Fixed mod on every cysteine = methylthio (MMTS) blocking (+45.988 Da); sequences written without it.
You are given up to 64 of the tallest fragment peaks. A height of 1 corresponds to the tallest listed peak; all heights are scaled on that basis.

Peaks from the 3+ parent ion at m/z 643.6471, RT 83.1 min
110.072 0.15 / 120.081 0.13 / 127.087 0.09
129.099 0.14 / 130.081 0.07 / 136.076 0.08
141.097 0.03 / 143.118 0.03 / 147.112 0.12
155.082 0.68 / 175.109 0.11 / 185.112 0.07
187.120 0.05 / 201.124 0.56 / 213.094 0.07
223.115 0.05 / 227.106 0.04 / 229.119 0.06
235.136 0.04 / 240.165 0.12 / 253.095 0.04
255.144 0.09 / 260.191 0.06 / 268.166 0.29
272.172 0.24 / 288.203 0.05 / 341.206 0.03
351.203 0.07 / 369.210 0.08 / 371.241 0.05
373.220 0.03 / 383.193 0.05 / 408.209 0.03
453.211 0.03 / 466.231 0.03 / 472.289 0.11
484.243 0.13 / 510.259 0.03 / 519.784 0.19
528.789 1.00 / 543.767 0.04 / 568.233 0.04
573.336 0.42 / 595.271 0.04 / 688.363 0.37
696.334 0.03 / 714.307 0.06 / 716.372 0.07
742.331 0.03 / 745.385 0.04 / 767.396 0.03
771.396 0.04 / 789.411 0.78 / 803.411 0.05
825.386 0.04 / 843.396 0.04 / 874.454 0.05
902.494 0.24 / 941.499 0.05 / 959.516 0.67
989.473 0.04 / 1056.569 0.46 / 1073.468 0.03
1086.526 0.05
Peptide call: DSLHDKFPDAGEDELLK
ID confidence: 0.90
Modified residues: none
Share of listed intensity explained: 10%
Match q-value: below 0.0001
Order not shown by the fragments: D1-H4, G11-D13, E14-L16
Peak labels:
- immonium H, 110.072
- immonium F, 120.081
- y1, 147.112
- b4++, 227.106
- b4, 453.211
- y10++, 543.767
- b5, 568.233
- b6, 696.334
- b13++, 714.307
- y7, 803.411
- b7-H2O, 825.386
- b7, 843.396
- y8, 874.454
- y9, 989.473
- y10, 1086.526
Likely interfering peptide: DIPGLTDTTVPR/2 at m/z 642.84, with b2 229.119, y2 272.172, y3 371.241, b4 383.193, y4 472.289, y5 573.336, y6 688.363, y7 789.411, y8 902.494, y9 959.516, y10 1056.569

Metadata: Sample species: Gallus gallus. Conditions of this sample: strain: specific-pathogen-free White Leghorn; material: spleen; time: 4 days post-infection. Peptides were generated by digestion with trypsin. Tandem mass spectra were obtained on Q Exactive.